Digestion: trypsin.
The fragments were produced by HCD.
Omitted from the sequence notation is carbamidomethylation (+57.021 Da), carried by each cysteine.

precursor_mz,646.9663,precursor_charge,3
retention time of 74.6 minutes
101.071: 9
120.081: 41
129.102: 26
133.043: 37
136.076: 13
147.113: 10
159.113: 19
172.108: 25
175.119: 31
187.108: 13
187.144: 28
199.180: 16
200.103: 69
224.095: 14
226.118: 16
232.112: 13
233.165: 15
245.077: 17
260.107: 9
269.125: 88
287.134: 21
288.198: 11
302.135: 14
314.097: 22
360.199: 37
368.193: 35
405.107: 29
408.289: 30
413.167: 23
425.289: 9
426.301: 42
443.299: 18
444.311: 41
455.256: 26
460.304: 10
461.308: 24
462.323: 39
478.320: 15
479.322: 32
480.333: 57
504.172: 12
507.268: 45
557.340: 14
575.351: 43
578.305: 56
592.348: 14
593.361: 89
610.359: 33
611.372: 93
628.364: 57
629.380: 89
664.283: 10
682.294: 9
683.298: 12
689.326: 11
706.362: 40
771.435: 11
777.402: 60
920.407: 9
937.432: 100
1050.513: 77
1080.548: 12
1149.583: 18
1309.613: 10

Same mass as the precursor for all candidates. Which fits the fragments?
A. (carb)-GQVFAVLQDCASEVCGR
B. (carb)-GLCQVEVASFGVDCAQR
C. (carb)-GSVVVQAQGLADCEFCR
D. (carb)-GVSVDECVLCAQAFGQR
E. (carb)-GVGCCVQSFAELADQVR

D.

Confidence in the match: 0.99
Marked peaks:
  101.071 imm Q
  120.081 imm F
  133.043 imm C(cam)
  172.108 a2
  175.119 y1
  200.103 b2
  269.125 b3-18
  287.134 b3
  302.135 int SVD
  360.199 y3
  368.193 b4-18
  405.107 int DEC
  507.268 y4
  578.305 y5
  706.362 y6
  777.402 y7
  920.407 y8-17
  937.432 y8
  1050.513 y9
  1149.583 y10
  1309.613 y11